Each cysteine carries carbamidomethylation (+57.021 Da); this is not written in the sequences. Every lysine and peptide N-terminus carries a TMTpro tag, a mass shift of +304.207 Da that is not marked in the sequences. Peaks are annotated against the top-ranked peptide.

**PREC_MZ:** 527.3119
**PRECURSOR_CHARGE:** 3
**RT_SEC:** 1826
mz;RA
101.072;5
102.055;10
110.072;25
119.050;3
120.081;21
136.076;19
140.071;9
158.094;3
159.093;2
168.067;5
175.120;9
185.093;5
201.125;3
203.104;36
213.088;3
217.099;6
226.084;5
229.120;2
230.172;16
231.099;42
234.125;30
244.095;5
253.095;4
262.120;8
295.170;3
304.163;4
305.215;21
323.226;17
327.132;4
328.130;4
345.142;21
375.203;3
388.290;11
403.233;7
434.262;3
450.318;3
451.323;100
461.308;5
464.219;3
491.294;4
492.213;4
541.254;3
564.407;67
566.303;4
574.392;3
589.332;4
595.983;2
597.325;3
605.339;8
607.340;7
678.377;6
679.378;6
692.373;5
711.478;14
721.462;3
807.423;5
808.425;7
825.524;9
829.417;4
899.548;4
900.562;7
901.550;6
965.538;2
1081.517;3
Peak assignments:
* 451.323 = y1
* 564.407 = y2
* 901.550 = y5
* 679.378 = b3
* 808.425 = b4
* 102.055 = imm E
* 110.072 = imm H
* 305.215 = intact tag
Proposed peptide: M[Oxidation]NLEAHLK [0.99]
Elemental formula: C57[13C]14H120N14[15N]4O19S; Calculated mass: 1578.9049 Da; Bonds covered: 4 of 7; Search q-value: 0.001; Organism: Mus musculus; Precursor neutral mass: 1578.914 Da

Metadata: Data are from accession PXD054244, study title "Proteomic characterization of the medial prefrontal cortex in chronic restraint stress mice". The biological source of the sample is Mus musculus. Sample conditions: material: medial prefrontal cortex. Proteins were proteolysed with trypsin. The measurements were made on Orbitrap Fusion Lumos.